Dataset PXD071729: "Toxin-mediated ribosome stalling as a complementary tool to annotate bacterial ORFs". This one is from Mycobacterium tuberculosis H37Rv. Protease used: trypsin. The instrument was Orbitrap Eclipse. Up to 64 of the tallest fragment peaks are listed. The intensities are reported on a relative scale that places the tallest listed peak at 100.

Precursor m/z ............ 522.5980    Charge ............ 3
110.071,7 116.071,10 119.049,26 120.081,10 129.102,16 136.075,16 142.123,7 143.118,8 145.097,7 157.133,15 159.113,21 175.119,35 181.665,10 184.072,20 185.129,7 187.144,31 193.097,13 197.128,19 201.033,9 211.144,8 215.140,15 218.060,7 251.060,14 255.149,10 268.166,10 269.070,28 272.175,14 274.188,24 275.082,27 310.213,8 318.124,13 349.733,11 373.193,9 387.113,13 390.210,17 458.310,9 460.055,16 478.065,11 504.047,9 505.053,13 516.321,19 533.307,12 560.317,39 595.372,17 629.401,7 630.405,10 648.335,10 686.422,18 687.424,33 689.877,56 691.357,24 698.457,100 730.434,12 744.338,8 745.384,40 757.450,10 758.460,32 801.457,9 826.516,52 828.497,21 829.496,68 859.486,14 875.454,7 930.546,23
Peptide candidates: {"GIM(+15.99)SGAGTALMGIGSAR": "90%"}
Molecular formula: C63H112N20O22S2; Calculated monoisotopic mass: 1564.7701 Da; Error: +1.3 ppm; Explained intensity: 11%; From protein: Cell division protein FtsZ (ftsZ, P9WN95); Location: 213-229; Species: Mycobacterium tuberculosis; Observed mass: 1564.772 Da; Residues whose order the peaks leave open: G1-L10, G12-I13, G14-A16
Fragment annotation:
m/z 560.317: y6+
m/z 175.119: y1+
m/z 691.357: y7+
m/z 390.210: y4+
m/z 143.118: a2+
m/z 744.338: b9-H2O+